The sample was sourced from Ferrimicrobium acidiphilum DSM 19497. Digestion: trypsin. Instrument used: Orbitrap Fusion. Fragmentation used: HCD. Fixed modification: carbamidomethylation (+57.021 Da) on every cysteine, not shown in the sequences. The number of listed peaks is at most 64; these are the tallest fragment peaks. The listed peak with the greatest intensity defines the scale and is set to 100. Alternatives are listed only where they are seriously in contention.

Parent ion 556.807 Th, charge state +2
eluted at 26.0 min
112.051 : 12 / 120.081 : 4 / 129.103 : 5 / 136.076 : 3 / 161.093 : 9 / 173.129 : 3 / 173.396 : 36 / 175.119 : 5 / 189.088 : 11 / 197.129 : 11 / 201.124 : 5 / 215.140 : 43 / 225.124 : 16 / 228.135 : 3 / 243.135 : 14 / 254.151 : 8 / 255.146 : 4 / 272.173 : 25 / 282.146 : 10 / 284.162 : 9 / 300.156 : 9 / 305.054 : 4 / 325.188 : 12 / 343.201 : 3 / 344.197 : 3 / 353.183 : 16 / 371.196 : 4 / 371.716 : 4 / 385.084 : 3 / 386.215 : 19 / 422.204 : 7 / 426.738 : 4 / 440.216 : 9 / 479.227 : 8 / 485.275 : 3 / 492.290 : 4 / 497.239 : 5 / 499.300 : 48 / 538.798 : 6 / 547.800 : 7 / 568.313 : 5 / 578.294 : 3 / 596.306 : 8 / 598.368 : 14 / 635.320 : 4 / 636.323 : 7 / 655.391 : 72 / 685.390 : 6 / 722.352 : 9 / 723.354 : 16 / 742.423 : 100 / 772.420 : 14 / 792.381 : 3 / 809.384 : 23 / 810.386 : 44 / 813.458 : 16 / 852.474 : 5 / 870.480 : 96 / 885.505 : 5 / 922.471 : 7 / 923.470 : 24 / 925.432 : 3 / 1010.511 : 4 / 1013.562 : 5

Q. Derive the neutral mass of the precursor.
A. (m/z − 1.00728) × 2 = 1111.599 Da.

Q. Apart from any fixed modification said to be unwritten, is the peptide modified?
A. No modifications to list.

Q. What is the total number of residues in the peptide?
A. 11 amino acid residues.

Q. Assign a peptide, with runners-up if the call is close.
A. ELGASGVLNPR
Confidence: 99%

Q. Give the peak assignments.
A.
175.12  y1+
215.14  a2+
225.12  b2-H2O+
228.14  int. LN
243.14  b2+
255.15  y2-NH3+
272.17  y2+
282.15  b3-H2O+
300.16  b3+
325.19  int. LNP
343.20  a4+
353.18  b4-H2O+
371.20  b4+
371.72  y7++
386.22  y3+
426.74  y9-H2O++
440.22  b5-H2O+
492.29  y10++
497.24  b6-H2O+
499.30  y4+
547.80  parent-H2O++
596.31  b7-H2O+
598.37  y5+
655.39  y6+
742.42  y7+
813.46  y8+
852.47  y9-H2O+
870.48  y9+

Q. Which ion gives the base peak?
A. That peak, m/z 742.423, is y7+: the last 7 residues (SGVLNPR), charge 1+.

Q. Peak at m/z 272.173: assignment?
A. The peak at m/z 272.173 is the ion y2+, which here means the last 2 residues (PR), charge 1+.

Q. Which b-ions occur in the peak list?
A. b2, b3 and b4.